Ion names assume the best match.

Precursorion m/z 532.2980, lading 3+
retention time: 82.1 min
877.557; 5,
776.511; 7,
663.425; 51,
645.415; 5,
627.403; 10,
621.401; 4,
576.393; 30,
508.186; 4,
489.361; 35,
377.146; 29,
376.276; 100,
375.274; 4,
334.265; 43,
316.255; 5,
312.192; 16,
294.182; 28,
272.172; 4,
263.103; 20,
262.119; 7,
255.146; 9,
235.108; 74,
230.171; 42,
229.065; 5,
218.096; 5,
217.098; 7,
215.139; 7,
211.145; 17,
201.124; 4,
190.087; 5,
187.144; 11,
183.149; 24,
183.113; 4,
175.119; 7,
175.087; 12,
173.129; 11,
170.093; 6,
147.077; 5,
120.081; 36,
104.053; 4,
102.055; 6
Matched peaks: {"y1": 376.276, "y2": 489.361, "y3": 576.393, "y4": 663.425, "y5": 776.511, "y6": 877.557, "b2": 263.103, "b3": 377.146, "b4": 508.186, "y4-18": 645.415, "a2": 235.108, "internal IS-28": 173.129, "internal IS-18": 183.113, "internal PL-28": 183.149, "internal LT-28": 187.144, "internal IS": 201.124, "internal PL": 211.145, "internal LT": 215.139, "internal FN": 262.119, "internal PLT-18": 294.182, "internal PLT": 312.192, "Imm-M": 104.053, "Imm-F": 120.081, "whole tag": 230.171}
Ranked matches:
#1 DFNMPLTISSLK[+229.1629] (99%)
Modifications: a TMT 6/10/11-plex tag on K12
Precursor mass error: +5.2 ppm
Bonds covered: 9 of 11
Observed mass: 1593.872 Da
Residues whose order the peaks leave open: D1-F2, P5-L6

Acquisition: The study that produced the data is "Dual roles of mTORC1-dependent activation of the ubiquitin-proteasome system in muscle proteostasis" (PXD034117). The material is from Mus musculus. Proteins were proteolysed with trypsin. Data acquired on Q Exactive HF.